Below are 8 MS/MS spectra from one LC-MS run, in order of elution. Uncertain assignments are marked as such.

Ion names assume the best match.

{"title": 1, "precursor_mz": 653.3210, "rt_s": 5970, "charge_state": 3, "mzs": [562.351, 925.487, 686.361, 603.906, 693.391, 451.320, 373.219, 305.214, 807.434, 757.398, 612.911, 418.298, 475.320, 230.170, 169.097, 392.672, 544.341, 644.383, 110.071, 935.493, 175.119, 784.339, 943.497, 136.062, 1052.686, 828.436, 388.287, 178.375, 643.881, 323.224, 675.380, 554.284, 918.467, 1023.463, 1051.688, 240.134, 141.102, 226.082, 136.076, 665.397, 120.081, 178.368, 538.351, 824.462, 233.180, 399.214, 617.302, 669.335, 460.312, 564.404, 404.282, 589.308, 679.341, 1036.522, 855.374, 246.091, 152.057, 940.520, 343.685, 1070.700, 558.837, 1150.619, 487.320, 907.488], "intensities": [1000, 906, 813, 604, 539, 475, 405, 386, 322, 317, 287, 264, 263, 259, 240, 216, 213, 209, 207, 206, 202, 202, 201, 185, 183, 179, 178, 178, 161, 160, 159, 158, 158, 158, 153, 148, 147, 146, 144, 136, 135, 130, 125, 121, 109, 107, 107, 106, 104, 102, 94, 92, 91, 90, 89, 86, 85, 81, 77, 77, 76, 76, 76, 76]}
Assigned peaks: [(175.12, "y1"), (373.22, "y3"), (784.34, "y6"), (392.67, "y6^2"), (855.37, "y7"), (1023.46, "y9"), (418.30, "b1"), (475.32, "b2"), (562.35, "b3"), (693.39, "b4"), (807.43, "b5"), (935.49, "b6"), (589.31, "y5-H3PO4"), (686.36, "y6-H3PO4"), (343.69, "y6-H3PO4^2"), (757.40, "y7-H3PO4"), (828.44, "y8-H3PO4"), (925.49, "y9-H3PO4"), (544.34, "b3-H2O"), (675.38, "b4-H2O"), (918.47, "b6-NH3"), (665.40, "a4"), (141.10, "PA-CO internal"), (169.10, "PA internal"), (240.13, "PAA internal"), (246.09, "MN internal"), (120.08, "immonium F"), (305.21, "whole tag")]
Suggested sequence: (tmtpro)-LGSMNQPAAPFS(ph)PTR
Confidence: 0.99
Elemental formula: C76[13C]7H134N21[15N]2O27PS
Precursor neutral mass: 1956.941 Da

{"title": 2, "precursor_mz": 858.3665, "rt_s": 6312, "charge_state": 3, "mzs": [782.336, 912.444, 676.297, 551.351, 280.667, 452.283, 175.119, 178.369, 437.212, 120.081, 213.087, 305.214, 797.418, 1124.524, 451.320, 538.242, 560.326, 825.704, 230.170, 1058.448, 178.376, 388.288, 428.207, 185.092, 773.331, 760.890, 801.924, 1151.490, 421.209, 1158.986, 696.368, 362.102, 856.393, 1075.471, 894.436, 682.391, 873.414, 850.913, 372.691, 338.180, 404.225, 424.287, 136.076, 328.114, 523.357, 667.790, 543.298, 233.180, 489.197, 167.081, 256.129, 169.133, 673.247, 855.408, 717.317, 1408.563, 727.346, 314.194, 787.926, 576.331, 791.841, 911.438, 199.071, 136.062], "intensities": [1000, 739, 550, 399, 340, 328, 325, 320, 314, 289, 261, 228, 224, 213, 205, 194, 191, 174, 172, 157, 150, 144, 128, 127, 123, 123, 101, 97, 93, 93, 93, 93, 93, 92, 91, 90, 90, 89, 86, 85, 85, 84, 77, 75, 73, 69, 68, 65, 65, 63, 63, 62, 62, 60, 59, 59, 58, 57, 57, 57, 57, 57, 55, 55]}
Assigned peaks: [(175.12, "y1"), (560.33, "y4"), (280.67, "y4^2"), (338.18, "y5^2"), (452.28, "b1"), (551.35, "b2"), (682.39, "b3"), (797.42, "b4"), (912.44, "b5"), (1124.52, "b7"), (314.19, "y2-NH3"), (543.30, "y4-NH3"), (372.69, "y6-H3PO4^2"), (873.41, "y7-H3PO4"), (437.21, "y7-H3PO4^2"), (1075.47, "y9-H3PO4"), (538.24, "y9-H3PO4^2"), (676.30, "y11-H3PO4^2"), (782.34, "y13-H3PO4^2"), (894.44, "b5-H2O"), (424.29, "a1"), (523.36, "a2"), (825.70, "precursor-H3PO4^3"), (185.09, "DP-CO internal"), (213.09, "DP internal"), (328.11, "DDP internal"), (362.10, "MDD internal"), (489.20, "PDFE internal"), (120.08, "immonium F"), (305.21, "whole tag")]
Suggested sequence: (tmtpro)-FVMDDPDFESDES(ph)DTQRR
Confidence: 0.98
Elemental formula: C98[13C]7H159N26[15N]2O43PS
Precursor neutral mass: 2572.078 Da

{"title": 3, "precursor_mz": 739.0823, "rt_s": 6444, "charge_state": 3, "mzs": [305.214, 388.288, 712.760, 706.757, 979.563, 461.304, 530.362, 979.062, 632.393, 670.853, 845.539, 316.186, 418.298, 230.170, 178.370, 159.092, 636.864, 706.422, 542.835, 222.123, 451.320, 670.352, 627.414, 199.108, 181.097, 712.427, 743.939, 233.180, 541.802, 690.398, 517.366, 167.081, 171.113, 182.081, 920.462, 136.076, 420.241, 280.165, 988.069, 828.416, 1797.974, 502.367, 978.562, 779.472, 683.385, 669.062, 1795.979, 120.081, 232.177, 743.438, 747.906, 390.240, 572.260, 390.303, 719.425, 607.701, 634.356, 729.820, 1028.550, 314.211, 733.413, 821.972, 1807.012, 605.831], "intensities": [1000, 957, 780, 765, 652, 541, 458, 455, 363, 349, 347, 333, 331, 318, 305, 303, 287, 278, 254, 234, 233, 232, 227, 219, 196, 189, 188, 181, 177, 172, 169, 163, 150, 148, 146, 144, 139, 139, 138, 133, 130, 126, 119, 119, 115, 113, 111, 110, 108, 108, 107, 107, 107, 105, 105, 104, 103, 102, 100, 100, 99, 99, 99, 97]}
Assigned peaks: [(316.19, "y3"), (845.54, "y5"), (418.30, "b1"), (517.37, "b2"), (632.39, "b3"), (719.43, "b4"), (743.44, "y11-H3PO4^2"), (636.86, "b9-H3PO4^2"), (390.30, "a1"), (706.42, "precursor-H3PO4^3"), (733.41, "precursor-NH3^3"), (305.21, "whole tag"), (743.94, "y11-H3PO4^2 iso1")]
Suggested sequence: (tmtpro)-LVDSLSQRS(ph)PK(tmtpro)PSL
Confidence: 0.60
Close rivals: (tmtpro)-LVDSLS(ph)QRSPK(tmtpro)PSL (0.10); anything else (0.30)
The fragments leave the site open.
Precursor neutral mass: 2214.225 Da

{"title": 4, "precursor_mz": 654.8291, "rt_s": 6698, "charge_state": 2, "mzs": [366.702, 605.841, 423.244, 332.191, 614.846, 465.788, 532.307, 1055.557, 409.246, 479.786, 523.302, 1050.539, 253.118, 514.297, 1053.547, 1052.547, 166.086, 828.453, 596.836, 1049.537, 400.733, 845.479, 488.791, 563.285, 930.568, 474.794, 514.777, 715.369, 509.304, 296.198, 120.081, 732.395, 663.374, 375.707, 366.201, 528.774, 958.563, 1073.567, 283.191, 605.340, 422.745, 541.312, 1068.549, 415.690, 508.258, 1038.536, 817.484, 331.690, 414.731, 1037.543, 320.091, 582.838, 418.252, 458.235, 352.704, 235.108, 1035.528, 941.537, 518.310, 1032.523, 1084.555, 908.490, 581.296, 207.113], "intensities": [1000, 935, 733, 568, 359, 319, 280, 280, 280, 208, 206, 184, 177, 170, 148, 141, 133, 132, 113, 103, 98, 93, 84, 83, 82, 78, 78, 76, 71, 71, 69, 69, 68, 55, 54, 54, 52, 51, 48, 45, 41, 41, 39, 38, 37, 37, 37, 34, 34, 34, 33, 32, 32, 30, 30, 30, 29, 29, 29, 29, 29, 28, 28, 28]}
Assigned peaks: [(166.09, "y1"), (253.12, "y2"), (366.20, "y3"), (663.37, "b3"), (415.69, "b4^2"), (528.77, "b6^2"), (235.11, "y2-H2O"), (732.40, "b4-H3PO4"), (366.70, "b4-H3PO4^2"), (845.48, "b5-H3PO4"), (423.24, "b5-H3PO4^2"), (958.56, "b6-H3PO4"), (1038.54, "b6-H2O"), (479.79, "b6-H3PO4^2"), (523.30, "b7-H3PO4^2"), (563.29, "b7-H2O^2"), (605.84, "precursor-H3PO4^2"), (120.08, "immonium F")]
Suggested sequence: (tmtpro)-RSDS(ph)LLSF
Confidence: 0.99
Elemental formula: C48[13C]7H91N12[15N]2O20P
Precursor neutral mass: 1307.644 Da

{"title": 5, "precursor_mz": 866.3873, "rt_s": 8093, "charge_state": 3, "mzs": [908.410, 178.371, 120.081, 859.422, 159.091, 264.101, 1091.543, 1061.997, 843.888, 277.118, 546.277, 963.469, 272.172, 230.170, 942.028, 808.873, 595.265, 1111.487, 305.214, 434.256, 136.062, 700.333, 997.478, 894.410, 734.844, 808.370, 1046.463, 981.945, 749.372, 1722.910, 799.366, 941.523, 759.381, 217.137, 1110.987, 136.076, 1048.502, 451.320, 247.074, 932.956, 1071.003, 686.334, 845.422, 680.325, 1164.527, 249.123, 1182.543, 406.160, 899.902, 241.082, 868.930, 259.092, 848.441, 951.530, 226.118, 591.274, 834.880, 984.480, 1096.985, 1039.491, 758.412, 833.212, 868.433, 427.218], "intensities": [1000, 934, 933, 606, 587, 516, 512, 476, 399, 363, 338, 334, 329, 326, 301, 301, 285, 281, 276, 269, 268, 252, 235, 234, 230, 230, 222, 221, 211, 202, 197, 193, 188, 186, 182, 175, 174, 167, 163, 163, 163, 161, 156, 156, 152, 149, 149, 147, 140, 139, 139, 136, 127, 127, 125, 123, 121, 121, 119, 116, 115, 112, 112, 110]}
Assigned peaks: [(264.10, "y2"), (434.26, "b1"), (680.33, "b3"), (595.27, "b7^2"), (700.33, "b9^2"), (808.37, "b11^2"), (843.89, "b12^2"), (908.41, "b13^2"), (981.95, "b14^2"), (1046.46, "b15^2"), (1110.99, "b16^2"), (247.07, "y2-NH3"), (1091.54, "b7-H3PO4"), (546.28, "b7-H3PO4^2"), (734.84, "b10-H2O^2"), (759.38, "b11-H3PO4^2"), (799.37, "b11-H2O^2"), (834.88, "b12-H2O^2"), (859.42, "b13-H3PO4^2"), (899.90, "b13-NH3^2"), (932.96, "b14-H3PO4^2"), (997.48, "b15-H3PO4^2"), (1062.00, "b16-H3PO4^2"), (241.08, "EE-H2O internal"), (249.12, "EF-CO internal"), (259.09, "EE internal"), (277.12, "EF internal"), (406.16, "EFE internal"), (427.22, "PLSE internal"), (120.08, "immonium F"), (305.21, "whole tag"), (808.87, "b11^2 iso1"), (1111.49, "b16^2 iso1")]
Suggested sequence: (tmtpro)-EMDTART(ph)PLSEAEFEEIMN
Confidence: 0.50
Close rivals: (tmtpro)-EMDT(ph)ARTPLSEAEFEEIMN (0.45)
The fragments leave the site open.
Precursor neutral mass: 2596.140 Da

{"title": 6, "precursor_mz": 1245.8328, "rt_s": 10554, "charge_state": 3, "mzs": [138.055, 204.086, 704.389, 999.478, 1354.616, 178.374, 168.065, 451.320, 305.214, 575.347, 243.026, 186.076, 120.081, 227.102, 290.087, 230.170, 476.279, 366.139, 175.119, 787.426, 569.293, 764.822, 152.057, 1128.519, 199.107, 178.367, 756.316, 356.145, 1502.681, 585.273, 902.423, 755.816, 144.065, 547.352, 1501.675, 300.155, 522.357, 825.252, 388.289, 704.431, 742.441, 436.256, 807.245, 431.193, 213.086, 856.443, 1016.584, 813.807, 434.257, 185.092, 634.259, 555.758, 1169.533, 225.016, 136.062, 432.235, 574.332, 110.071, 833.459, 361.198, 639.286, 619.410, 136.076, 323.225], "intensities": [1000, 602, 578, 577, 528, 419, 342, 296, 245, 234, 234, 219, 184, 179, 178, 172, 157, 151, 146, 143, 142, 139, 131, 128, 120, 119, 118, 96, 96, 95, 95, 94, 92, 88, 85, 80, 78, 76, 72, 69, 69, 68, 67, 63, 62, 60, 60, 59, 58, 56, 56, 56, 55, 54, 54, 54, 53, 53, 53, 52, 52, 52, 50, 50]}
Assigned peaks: [(175.12, "y1"), (361.20, "y2"), (432.24, "y3"), (569.29, "y4"), (902.42, "y7"), (999.48, "y8"), (1128.52, "y9"), (1354.62, "y11"), (1501.68, "y12"), (476.28, "b2"), (575.35, "b3"), (704.39, "b4"), (555.76, "y9-H2O^2"), (787.43, "b5-H3PO4"), (547.35, "a3"), (300.16, "DLA internal"), (356.15, "PEE internal"), (431.19, "EPGF internal"), (639.29, "PGFEHA internal"), (110.07, "immonium H"), (120.08, "immonium F"), (305.21, "whole tag"), (1502.68, "y12 iso1")]
Suggested sequence: (tmtpro)-GNVET(ph)S(ph)S(ph)EDEDDLADLFPEEPGFEHAWR
Confidence: 0.85
Close rivals: anything else (0.15)
Elemental formula: C146[13C]7H223N36[15N]2O65P3
Precursor neutral mass: 3734.477 Da

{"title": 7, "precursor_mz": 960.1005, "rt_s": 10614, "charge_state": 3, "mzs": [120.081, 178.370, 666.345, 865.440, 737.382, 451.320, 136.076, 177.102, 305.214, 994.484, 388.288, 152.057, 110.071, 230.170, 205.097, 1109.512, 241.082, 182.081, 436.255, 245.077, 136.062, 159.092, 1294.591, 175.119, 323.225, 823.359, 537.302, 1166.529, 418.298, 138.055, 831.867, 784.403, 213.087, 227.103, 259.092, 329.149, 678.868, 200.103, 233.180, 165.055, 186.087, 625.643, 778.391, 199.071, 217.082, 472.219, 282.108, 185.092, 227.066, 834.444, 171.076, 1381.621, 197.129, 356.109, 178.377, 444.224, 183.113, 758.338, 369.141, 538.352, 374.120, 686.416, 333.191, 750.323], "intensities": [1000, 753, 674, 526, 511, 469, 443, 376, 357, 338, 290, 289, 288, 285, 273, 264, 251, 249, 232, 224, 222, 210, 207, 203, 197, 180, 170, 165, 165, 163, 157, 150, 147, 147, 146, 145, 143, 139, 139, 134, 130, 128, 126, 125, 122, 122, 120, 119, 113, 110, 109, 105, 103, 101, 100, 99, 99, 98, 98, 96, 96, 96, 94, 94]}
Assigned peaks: [(182.08, "y1"), (329.15, "y2"), (436.26, "b1"), (537.30, "b2"), (666.35, "b3"), (737.38, "b4"), (865.44, "b5"), (994.48, "b6"), (1109.51, "b7"), (1166.53, "b8"), (1294.59, "b9"), (1381.62, "b10"), (120.08, "immonium F"), (136.08, "immonium Y"), (305.21, "whole tag")]
Suggested sequence: (tmtpro)-MTEAQEDGQSTS(ph)ELIGQFGVGFY
Confidence: 0.70
Close rivals: (tmtpro)-MTEAQEDGQST(ph)SELIGQFGVGFY (0.25)
The fragments leave the site open.
Precursor neutral mass: 2877.280 Da

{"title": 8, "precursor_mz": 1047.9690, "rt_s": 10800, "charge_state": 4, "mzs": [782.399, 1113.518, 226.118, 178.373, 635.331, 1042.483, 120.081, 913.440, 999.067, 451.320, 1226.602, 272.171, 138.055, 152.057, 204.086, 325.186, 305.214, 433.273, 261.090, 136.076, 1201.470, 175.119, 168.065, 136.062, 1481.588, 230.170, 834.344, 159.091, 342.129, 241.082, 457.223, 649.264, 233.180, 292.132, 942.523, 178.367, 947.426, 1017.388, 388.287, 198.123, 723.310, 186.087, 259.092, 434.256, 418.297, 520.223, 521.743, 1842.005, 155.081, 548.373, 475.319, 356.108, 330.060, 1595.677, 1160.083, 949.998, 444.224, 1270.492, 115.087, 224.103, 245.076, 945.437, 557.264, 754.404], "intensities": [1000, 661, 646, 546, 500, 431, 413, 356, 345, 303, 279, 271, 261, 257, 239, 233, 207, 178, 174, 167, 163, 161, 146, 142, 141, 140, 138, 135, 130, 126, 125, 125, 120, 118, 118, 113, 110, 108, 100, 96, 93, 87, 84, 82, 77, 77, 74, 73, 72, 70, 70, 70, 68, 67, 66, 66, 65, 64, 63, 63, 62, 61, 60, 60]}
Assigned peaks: [(292.13, "y2"), (1017.39, "y10"), (1201.47, "y12"), (433.27, "b1"), (635.33, "b3"), (782.40, "b4"), (913.44, "b5"), (1042.48, "b6"), (1113.52, "b7"), (1226.60, "b8"), (1270.49, "y13-H3PO4"), (1481.59, "y16-H3PO4"), (754.40, "a4"), (325.19, "PQV internal"), (520.22, "PGSFM internal"), (649.26, "PGSFME internal"), (120.08, "immonium F"), (305.21, "whole tag")]
Suggested sequence: (tmtpro)-QSDFMEALPQVPGSFMEGQLLGPGS(ph)PSHGAADC(cam)GGC(cam)L
Confidence: 0.90
Elemental formula: C169[13C]7H272N45[15N]2O61PS4
Precursor neutral mass: 4187.847 Da

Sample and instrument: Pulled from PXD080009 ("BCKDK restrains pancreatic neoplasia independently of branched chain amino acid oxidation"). This one is from Mus musculus. Recorded for this sample: material: pancreas tissue; extract: phosphopeptide enrichment (Fe-NTA). Proteins were proteolysed with trypsin. Fragmentation was carried out by HCD, with Orbitrap Fusion Lumos as the instrument.